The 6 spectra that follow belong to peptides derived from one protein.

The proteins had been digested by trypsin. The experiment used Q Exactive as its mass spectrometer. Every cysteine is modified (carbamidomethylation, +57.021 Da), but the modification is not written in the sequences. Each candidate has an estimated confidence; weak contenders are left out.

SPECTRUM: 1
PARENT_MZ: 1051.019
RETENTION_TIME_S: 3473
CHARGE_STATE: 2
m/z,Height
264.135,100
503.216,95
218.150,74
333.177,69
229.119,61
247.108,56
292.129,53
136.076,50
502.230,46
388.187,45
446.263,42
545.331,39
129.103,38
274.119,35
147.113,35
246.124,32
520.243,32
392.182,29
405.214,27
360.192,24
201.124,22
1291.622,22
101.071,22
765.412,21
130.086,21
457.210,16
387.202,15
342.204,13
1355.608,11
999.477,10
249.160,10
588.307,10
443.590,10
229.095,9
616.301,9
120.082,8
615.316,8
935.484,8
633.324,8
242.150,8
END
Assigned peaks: 147.11 = y(1) | 218.15 = y(2) | 333.18 = y(3) | 446.26 = y(4) | 545.33 = y(5) | 765.41 = y(7) | 999.48 = y(9) | 292.13 = b(2) | 405.21 = b(3) | 520.24 = b(4) | 633.32 = b(5) | 129.10 = y(1)-H2O | 130.09 = y(1)-NH3 | 201.12 = y(2)-NH3 | 935.48 = y(9)-CH4SO | 1291.62 = y(12)-CH4SO | 274.12 = b(2)-H2O | 387.20 = b(3)-H2O | 388.19 = b(3)-NH3 | 502.23 = b(4)-H2O | 503.22 = b(4)-NH3 | 615.32 = b(5)-H2O | 616.30 = b(5)-NH3 | 101.07 = a(1) | 264.14 = a(2) | 229.10 = internal NN | 229.12 = internal ID | 342.20 = internal IDL | 392.18 = internal YID | 136.08 = imm. Y
Peptide: QYIDLINNQSM[+15.9949]GYVIDAK
Confidence: confident

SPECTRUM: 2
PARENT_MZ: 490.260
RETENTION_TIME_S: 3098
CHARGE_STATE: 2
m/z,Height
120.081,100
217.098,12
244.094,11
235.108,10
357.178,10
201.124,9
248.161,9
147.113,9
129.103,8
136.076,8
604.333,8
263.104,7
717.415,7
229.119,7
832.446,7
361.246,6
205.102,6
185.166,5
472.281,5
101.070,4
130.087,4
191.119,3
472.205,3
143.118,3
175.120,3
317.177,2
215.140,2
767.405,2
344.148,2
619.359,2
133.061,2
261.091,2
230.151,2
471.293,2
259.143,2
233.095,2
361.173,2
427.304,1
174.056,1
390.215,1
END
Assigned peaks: 147.11 = y(1) | 248.16 = y(2) | 361.25 = y(3) | 604.33 = y(5) | 717.42 = y(6) | 832.45 = y(7) | 263.10 = b(2) | 129.10 = y(1)-H2O | 130.09 = y(1)-NH3 | 230.15 = y(2)-H2O | 471.29 = y(4)-H2O | 472.28 = y(4)-NH3 | 235.11 = a(2) | 201.12 = internal DI-CO | 215.14 = internal LT | 229.12 = internal DI | 244.09 = internal DQ | 344.15 = internal DID | 357.18 = internal IDQ | 472.21 = internal DIDQ | 101.07 = imm. Q | 120.08 = imm. F
Peptide: FDIDQLTK
Confidence: confident

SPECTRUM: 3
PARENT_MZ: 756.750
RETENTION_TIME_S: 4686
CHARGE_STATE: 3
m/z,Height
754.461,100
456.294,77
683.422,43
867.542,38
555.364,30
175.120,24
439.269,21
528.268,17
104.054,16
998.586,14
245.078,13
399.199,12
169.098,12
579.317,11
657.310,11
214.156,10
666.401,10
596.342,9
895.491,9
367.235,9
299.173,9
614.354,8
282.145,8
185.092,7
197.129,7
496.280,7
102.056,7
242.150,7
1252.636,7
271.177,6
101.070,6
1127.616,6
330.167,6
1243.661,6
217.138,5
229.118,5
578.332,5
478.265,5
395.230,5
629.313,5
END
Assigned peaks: 175.12 = y(1) | 456.29 = y(4) | 555.36 = y(5) | 683.42 = y(6) | 754.46 = y(7) | 867.54 = y(8) | 998.59 = y(9) | 242.15 = b(2) | 299.17 = b(3) | 614.35 = b(6) | 439.27 = y(4)-NH3 | 666.40 = y(6)-NH3 | 282.15 = b(3)-NH3 | 395.23 = b(4)-NH3 | 496.28 = b(5)-NH3 | 596.34 = b(6)-H2O | 895.49 = b(9)-H2O | 1252.64 = b(12)-H2O | 101.07 = a(1) | 214.16 = a(2) | 271.18 = a(3) | 169.10 = internal PA | 197.13 = internal VP | 229.12 = internal LD | 245.08 = internal DE | 330.17 = internal TLD | 528.27 = internal PTTLD | 657.31 = internal PTTLDE | 102.06 = imm. E | 104.05 = imm. M
Peptide: QLGLTTPTTLDEMIAQVPAIR
Confidence: confident

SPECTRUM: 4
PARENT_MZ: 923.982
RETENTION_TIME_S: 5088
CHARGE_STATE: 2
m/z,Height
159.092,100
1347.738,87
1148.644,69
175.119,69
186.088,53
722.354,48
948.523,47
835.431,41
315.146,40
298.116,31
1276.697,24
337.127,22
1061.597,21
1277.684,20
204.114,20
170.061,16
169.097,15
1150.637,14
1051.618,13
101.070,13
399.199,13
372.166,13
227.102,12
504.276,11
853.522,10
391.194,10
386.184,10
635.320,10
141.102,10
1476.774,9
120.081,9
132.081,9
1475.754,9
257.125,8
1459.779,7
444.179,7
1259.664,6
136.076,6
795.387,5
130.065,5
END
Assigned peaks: 175.12 = y(1) | 391.19 = y(3) | 504.28 = y(4) | 635.32 = y(5) | 722.35 = y(6) | 835.43 = y(7) | 948.52 = y(8) | 1061.60 = y(9) | 1148.64 = y(10) | 1276.70 = y(11) | 1347.74 = y(12) | 186.09 = b(2) | 372.17 = b(3) | 1259.66 = y(11)-NH3 | 315.15 = internal QW | 386.18 = internal WQA | 101.07 = imm. Q | 159.09 = imm. W
Peptide: GQWQAQSLLLSMLTDR
Confidence: confident

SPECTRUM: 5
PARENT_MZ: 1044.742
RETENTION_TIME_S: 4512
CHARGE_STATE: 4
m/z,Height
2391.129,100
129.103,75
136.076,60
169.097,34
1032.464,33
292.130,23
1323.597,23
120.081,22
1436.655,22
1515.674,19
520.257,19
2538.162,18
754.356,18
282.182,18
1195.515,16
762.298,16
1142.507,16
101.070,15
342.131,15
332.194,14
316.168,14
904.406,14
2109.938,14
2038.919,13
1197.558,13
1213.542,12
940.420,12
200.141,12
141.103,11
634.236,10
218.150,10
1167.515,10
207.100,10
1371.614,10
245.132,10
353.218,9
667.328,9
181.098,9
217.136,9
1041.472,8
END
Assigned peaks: 218.15 = y(2) | 332.19 = y(3) | 520.26 = y(5) | 667.33 = y(6) | 754.36 = y(7) | 940.42 = y(9) | 1041.47 = y(10) | 1142.51 = y(11) | 1213.54 = y(12) | 1371.61 = y(14) | 1515.67 = y(16) | 2038.92 = y(21) | 2109.94 = y(22) | 2391.13 = y(25) | 2538.16 = y(26) | 904.41 = b(8) | 1032.46 = b(9) | 1195.52 = b(10) | 1323.60 = b(11) | 1436.66 = b(12) | 129.10 = y(1)-H2O | 200.14 = y(2)-H2O | 141.10 = internal PA-CO | 169.10 = internal PA | 217.14 = internal LM-CO | 245.13 = internal LM | 282.18 = internal PAI | 292.13 = internal QY | 316.17 = internal LMA | 342.13 = internal PED | 353.22 = internal PAIA | 634.24 = internal PEDYE | 762.30 = internal PEDYEQ | 101.07 = imm. Q | 120.08 = imm. F | 136.08 = imm. Y
Peptide: AAKPEDYEQYQLMAFPAIAGEVTHGSSAATTGESFGMNAK
Confidence: confident

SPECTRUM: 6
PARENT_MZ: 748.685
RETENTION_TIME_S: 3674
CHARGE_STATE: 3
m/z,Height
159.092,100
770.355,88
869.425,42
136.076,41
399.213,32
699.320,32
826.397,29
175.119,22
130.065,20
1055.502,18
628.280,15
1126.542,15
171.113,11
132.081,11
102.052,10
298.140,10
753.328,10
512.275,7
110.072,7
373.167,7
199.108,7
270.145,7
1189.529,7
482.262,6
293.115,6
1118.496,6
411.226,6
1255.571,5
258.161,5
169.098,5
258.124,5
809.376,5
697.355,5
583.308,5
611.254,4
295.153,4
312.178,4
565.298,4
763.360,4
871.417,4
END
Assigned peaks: 175.12 = y(1) | 312.18 = y(2) | 399.21 = y(3) | 628.28 = y(5) | 699.32 = y(6) | 770.36 = y(7) | 869.43 = y(8) | 1055.50 = y(9) | 1126.54 = y(10) | 1255.57 = y(11) | 199.11 = b(2) | 270.15 = b(3) | 512.28 = b(5) | 583.31 = b(6) | 697.36 = b(7) | 826.40 = b(8) | 1118.50 = b(10) | 1189.53 = b(11) | 295.15 = y(2)-NH3 | 611.25 = y(5)-NH3 | 753.33 = y(7)-NH3 | 565.30 = b(6)-H2O | 809.38 = b(8)-NH3 | 171.11 = a(2) | 169.10 = internal PA | 258.12 = internal AW | 293.12 = internal EY | 298.14 = internal PAE | 411.23 = internal PAEL | 482.26 = internal PAELA | 110.07 = imm. H | 136.08 = imm. Y | 159.09 = imm. W
Peptide: TPAELANEYEAWVAANDSHR
Confidence: confident

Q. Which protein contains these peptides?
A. Multiple sugar transport system substrate-binding protein (HMPREF9195_01391, A0AA87NRL8, Treponema medium).

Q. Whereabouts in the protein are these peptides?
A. QLGLTTPTTLDEMIAQVPAIR (164-184), GQWQAQSLLLSMLTDR (197-212), AAKPEDYEQYQLMAFPAIAGEVTHGSSAATTGESFGMNAK (287-326), FDIDQLTK (367-374), QYIDLINNQSMGYVIDAK (375-392), TPAELANEYEAWVAANDSHR (415-434).

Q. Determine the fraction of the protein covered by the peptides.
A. Coverage = 123/436 residues = 28%.